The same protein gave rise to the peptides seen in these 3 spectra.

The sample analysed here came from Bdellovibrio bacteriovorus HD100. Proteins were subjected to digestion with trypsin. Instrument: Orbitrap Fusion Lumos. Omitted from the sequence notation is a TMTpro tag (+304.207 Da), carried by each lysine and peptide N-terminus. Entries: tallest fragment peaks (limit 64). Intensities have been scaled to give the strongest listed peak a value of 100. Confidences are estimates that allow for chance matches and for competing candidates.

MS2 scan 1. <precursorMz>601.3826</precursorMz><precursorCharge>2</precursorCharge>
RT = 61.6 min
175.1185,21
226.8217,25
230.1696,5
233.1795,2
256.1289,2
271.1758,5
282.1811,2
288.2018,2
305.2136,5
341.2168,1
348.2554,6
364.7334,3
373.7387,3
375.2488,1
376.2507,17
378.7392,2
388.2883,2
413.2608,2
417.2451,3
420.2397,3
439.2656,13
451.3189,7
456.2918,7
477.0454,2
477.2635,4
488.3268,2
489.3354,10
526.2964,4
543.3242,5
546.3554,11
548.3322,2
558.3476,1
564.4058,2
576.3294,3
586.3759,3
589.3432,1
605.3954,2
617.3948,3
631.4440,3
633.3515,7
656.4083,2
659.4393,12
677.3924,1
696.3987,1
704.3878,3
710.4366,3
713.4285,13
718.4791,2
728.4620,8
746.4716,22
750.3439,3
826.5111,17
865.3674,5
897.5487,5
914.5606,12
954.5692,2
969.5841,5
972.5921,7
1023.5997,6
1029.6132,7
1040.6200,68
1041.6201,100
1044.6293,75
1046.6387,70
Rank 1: AIGLSPAIR, probability 99%
Fragment annotation:
m/z 175.1185: y1
m/z 288.2018: y2
m/z 456.2918: y4
m/z 543.3242: y5
m/z 656.4083: y6
m/z 713.4285: y7
m/z 826.5111: y8
m/z 376.2507: b1
m/z 489.3354: b2
m/z 546.3554: b3
m/z 659.4393: b4
m/z 746.4716: b5
m/z 914.5606: b7
m/z 271.1758: y2-NH3
m/z 439.2656: y4-NH3
m/z 526.2964: y5-NH3
m/z 696.3987: y7-NH3
m/z 728.4620: b5-H2O
m/z 348.2554: a1
m/z 631.4440: a4
m/z 718.4791: a5
m/z 256.1289: int(SPA)
m/z 282.1811: int(PAI)
m/z 305.2136: whole tag
Probable co-eluting peptide: DGVGATMDSMDLER, charge 3, m/z 600.95; its peaks: y3 417.2451, b2 477.2635, b3 576.3294, b4 633.3515, b5 704.3878, y6 750.3439, y7 865.3674

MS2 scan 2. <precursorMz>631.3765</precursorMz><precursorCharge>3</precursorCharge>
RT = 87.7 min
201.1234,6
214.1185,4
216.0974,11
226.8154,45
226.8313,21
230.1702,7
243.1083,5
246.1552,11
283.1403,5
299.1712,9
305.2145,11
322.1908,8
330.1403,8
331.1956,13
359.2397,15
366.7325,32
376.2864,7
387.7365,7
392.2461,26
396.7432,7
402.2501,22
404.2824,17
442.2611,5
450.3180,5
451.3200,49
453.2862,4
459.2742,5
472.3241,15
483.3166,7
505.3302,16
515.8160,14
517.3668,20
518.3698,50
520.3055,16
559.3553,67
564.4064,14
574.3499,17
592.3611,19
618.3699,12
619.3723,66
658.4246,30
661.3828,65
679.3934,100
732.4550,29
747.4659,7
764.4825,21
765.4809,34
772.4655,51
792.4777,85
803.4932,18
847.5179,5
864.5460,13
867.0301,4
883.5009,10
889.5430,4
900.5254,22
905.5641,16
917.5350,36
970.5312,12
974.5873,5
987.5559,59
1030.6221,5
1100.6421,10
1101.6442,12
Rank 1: SISSLLSQNVSLLAR, probability 99%
Fragment annotation:
m/z 246.1552: y2
m/z 359.2397: y3
m/z 472.3241: y4
m/z 559.3553: y5
m/z 658.4246: y6
m/z 772.4655: y7
m/z 900.5254: y8
m/z 987.5559: y9
m/z 1100.6421: y10
m/z 392.2461: b1
m/z 505.3302: b2
m/z 592.3611: b3
m/z 679.3934: b4
m/z 792.4777: b5
m/z 905.5641: b6
m/z 883.5009: y8-NH3
m/z 970.5312: y9-NH3
m/z 574.3499: b3-H2O
m/z 661.3828: b4-H2O
m/z 974.5873: b7-H2O
m/z 764.4825: a5
m/z 201.1234: int(IS)
m/z 214.1185: int(NV)
m/z 216.0974: int(SQ)
m/z 243.1083: int(QN)
m/z 330.1403: int(SQN)
m/z 305.2145: whole tag
m/z 1101.6442: y10+i

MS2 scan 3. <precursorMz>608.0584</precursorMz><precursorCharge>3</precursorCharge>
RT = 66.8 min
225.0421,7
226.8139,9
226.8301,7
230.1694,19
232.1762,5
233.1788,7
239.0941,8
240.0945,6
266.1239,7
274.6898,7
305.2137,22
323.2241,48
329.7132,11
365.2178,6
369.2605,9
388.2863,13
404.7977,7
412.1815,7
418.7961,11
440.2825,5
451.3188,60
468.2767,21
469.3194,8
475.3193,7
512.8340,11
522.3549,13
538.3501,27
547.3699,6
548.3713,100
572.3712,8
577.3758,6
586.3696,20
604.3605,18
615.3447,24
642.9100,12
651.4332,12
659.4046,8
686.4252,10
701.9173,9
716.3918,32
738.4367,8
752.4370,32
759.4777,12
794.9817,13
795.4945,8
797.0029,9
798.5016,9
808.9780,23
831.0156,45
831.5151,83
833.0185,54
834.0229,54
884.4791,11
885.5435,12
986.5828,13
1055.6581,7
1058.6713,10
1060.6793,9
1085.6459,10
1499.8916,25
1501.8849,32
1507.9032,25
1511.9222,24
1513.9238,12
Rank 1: KVTSFLSK, probability 99%
Fragment annotation:
m/z 451.3188: y1
m/z 538.3501: y2
m/z 651.4332: y3
m/z 798.5016: y4
m/z 986.5828: y6
m/z 1085.6459: y7
m/z 369.2605: b1^2
m/z 418.7961: b2^2
m/z 469.3194: b3^2
m/z 512.8340: b4^2
m/z 586.3696: b5^2
m/z 642.9100: b6^2
m/z 686.4252: b7^2
m/z 305.2137: whole tag

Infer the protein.
Recombinase (Bd2271, Q6MKV6).

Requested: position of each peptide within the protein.
AIGLSPAIR (204-212), KVTSFLSK (311-318), SISSLLSQNVSLLAR (328-342).

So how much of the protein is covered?
Residue count: 32 covered of 696 total (5%).